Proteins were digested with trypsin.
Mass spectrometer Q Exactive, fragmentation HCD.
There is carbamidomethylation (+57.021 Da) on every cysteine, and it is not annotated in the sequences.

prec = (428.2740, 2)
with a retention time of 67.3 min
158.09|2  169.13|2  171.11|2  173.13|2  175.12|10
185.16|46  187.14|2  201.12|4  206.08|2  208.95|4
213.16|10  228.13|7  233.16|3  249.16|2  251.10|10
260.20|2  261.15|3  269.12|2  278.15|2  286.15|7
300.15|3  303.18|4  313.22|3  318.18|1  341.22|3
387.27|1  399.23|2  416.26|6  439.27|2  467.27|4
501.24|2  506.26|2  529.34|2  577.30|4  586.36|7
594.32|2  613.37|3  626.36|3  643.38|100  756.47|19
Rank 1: VLGGLIQR
Confidence: confident
Mods: none | Elemental formula: C38H70N12O10 | Intensity explained: 78% | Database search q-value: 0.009
Fragment ions:
m/z 175.12: y1+
m/z 303.18: y2+
m/z 416.26: y3+
m/z 529.34: y4+
m/z 586.36: y5+
m/z 643.38: y6+
m/z 756.47: y7+
m/z 213.16: b2+
m/z 158.09: y1-NH3+
m/z 286.15: y2-NH3+
m/z 399.23: y3-NH3+
m/z 626.36: y6-NH3+
m/z 185.16: a2+
m/z 171.11: int LG
m/z 228.13: int LGG
m/z 341.22: int LGGL